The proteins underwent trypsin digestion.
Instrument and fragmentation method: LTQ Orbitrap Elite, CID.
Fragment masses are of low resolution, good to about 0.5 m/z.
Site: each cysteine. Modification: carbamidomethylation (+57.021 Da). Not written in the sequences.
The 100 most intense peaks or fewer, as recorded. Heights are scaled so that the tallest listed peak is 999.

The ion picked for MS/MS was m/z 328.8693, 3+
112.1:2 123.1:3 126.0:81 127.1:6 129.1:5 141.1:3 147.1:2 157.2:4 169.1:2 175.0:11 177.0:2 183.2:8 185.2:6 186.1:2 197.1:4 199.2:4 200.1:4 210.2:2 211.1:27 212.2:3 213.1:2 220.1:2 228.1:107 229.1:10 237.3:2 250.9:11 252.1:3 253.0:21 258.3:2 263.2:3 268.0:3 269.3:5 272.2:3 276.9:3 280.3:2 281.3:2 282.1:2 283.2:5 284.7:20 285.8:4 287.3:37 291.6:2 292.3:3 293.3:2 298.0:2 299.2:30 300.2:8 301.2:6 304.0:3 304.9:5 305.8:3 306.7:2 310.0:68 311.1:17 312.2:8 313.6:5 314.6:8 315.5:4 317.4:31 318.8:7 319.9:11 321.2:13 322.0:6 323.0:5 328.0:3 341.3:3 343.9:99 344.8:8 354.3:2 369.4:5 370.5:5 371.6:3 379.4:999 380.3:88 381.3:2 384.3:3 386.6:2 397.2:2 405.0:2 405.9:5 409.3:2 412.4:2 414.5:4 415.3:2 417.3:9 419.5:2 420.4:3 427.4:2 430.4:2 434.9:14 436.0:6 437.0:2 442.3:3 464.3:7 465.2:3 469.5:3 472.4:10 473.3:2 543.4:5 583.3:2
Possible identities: {"GK[Acetyl]AIRIER": "highly likely, 90%", "[Acetyl]-GKAIRIER": "less likely, 10%"}
The site of the modification is ambiguous.
Molecular formula: C42H77N15O12
Theoretical neutral mass: 983.5876 Da
Error: -1.6 ppm
Matched intensity: 70%
Backbone bonds with an ion: 5 of 7
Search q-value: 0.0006
Protein: Methylcytosine dioxygenase TET2 (TET2, Q6N021)
Protein positions: 1172-1179
Organism: Homo sapiens
Neutral mass: 983.586 Da
Order not shown by the fragments: I6-R8
Interpreted peaks, taking the likeliest candidate:
ion	m/z
b2-NH3+	211.1
b2+	228.1
b5++	284.7
y4++	287.3
b3+	299.2
y7+++	310.0
y5++	343.9
y6++	379.4